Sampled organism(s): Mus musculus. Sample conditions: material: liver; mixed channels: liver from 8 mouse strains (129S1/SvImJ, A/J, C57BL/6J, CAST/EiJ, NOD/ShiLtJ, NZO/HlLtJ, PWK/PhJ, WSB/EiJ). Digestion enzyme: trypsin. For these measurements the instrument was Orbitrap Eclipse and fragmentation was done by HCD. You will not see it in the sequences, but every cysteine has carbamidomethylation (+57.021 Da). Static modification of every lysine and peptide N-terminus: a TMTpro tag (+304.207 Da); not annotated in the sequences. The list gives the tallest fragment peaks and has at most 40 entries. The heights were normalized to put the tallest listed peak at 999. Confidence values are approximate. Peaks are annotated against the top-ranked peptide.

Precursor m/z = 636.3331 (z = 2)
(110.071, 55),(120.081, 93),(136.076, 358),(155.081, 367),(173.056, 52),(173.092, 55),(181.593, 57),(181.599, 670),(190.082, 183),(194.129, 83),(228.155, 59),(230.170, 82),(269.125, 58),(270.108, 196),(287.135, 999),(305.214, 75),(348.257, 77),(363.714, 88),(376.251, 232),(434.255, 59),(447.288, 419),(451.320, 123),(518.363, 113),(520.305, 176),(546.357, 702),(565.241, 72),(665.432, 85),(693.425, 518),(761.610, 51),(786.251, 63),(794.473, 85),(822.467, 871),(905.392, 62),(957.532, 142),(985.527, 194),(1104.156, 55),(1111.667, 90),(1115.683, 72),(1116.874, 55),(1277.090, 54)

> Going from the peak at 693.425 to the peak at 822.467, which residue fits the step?
The gap is 129.042, which matches glutamate (E), residue mass 129.043.

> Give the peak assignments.
190.082 is y2 +GN, 287.135 is y3 +P, 376.251 is b1 +A, 447.288 is b2 +A, 546.357 is b3 +V, 693.425 is b4 +F, 822.467 is b5 +E, 985.527 is b6 +Y, 173.056 is y2-NH3, 269.125 is y3-H2O, 270.108 is y3-NH3, 348.257 is a1, 518.363 is a3, 665.432 is a4, 794.473 is a5, 957.532 is a6, 155.081 is int. PG, 120.081 is immonium F, 136.076 is immonium Y, 305.214 is tag ion

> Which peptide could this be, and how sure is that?
1. AAVFEYPGN (prob. 0.99)

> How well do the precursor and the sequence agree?
The m/z should be 636.3332 in theory, so the error is -0.2 ppm.

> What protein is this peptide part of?
3-ketoacyl-CoA thiolase A, peroxisomal (Acaa1a, Q921H8), residues 416 to 424; the same sequence is also encoded elsewhere (other genes: 1).